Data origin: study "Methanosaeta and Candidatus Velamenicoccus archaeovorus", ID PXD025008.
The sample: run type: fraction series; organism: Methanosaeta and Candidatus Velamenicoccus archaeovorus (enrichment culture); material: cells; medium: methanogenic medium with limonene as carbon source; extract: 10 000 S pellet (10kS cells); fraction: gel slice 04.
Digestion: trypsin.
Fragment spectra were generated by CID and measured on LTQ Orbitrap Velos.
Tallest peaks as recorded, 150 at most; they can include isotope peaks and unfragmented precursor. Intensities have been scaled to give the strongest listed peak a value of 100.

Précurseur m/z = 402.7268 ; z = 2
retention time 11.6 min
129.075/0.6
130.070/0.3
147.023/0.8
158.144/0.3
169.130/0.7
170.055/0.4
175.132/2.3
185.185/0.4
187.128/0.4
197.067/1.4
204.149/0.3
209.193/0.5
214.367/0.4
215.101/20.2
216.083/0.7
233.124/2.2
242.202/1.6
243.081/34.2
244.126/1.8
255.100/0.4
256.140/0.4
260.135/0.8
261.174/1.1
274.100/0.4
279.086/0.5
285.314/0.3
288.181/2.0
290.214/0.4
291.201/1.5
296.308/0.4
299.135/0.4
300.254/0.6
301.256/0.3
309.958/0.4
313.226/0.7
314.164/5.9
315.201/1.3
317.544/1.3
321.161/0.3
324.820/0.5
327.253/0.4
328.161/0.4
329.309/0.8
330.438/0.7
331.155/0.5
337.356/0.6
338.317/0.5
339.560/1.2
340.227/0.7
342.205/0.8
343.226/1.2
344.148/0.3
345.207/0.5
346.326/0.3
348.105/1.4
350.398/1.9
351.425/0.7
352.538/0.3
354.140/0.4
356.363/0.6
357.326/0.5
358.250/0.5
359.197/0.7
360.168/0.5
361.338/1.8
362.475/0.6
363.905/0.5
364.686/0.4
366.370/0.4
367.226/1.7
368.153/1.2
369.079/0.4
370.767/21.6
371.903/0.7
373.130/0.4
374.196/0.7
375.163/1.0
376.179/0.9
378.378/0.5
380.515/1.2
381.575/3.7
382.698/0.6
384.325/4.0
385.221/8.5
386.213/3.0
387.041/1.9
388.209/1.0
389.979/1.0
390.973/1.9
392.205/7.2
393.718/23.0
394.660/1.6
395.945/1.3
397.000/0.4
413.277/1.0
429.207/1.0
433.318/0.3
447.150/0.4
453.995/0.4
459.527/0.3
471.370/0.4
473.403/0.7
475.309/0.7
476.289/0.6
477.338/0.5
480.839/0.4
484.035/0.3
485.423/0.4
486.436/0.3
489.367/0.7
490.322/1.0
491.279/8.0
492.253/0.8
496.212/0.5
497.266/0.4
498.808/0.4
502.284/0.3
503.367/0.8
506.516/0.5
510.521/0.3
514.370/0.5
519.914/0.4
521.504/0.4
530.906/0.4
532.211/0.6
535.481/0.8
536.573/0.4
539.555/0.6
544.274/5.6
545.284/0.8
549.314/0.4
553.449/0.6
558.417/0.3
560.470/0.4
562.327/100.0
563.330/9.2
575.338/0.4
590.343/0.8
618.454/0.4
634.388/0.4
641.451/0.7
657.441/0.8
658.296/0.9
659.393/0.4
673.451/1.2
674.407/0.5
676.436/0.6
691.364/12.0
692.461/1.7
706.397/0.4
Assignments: [(392.205, "y4+"), (491.279, "y5+"), (562.327, "y6+"), (691.364, "y7+"), (314.164, "b3+"), (374.196, "y4-H2O+"), (393.718, "prec-H2O++"), (563.330, "y6+ isotope")]
Peptide matches: {"IEAVTSGK": "almost certain, 98%"}
Modifications: none | Calculated mass: 803.4389 Da | Precursor mass error: +0.2 ppm | Matched intensity: 46% | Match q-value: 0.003